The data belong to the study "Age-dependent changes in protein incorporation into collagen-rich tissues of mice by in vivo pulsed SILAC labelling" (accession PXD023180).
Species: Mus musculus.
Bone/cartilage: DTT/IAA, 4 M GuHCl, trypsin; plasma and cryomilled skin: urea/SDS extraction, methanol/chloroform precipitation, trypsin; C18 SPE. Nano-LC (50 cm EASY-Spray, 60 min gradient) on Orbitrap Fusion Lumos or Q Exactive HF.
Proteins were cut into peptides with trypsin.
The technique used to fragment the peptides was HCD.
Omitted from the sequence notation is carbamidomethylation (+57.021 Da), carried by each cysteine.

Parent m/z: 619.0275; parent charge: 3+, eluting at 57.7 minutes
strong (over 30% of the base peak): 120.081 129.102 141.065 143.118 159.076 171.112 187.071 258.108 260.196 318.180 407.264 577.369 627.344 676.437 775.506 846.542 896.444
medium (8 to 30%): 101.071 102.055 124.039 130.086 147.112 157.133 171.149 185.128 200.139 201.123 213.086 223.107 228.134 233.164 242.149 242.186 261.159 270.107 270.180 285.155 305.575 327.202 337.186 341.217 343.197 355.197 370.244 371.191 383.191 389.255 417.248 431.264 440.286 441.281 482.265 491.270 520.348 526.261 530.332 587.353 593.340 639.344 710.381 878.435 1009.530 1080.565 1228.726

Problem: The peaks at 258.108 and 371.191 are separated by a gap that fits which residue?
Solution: The difference is 113.083, which corresponds to leucine or isoleucine (L/I), residue mass 113.084.

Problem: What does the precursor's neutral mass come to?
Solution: 1854.061 Da, the result of (m/z minus 1.00728) times 3.

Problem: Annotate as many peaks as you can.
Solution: y1 +K at 147.112; y2 +L at 260.196; y3 +F at 407.264; y4 +I at 520.348; y5 +G at 577.369; y6 +V at 676.437; y7 +V at 775.506; y8 +A at 846.542; y12 at 1228.726; b2 +GE at 187.071; b3 +A at 258.108; b4 +L at 371.191; b6 +KQ at 627.344; b9 +PDG at 896.444; b10 +I at 1009.530; b11 +A at 1080.565; y1-H2O at 129.102; y1-NH3 at 130.086; y2-H2O at 242.186; y3-H2O at 389.255; b9-H2O at 878.435; a2 at 159.076; a4 at 343.197; internal GI-CO at 143.118; internal AL-CO at 157.133; internal GI at 171.112; internal AL at 185.128; internal PD at 213.086; internal IF-CO at 233.164; internal GIA at 242.149; internal IF at 261.159; internal PDG at 270.107; internal AVV at 270.180; internal GIF at 318.180; internal AVVG at 327.202; internal GIAV at 341.217; internal LKQ at 370.244; internal PDGI at 383.191; internal VGIF at 417.248; internal GIFL at 431.264; internal ALKQ at 441.281; Imm-Q at 101.071; Imm-E at 102.055; Imm-F at 120.081

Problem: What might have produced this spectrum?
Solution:
1. GEALKQPDGIAVVGIFLK [99%]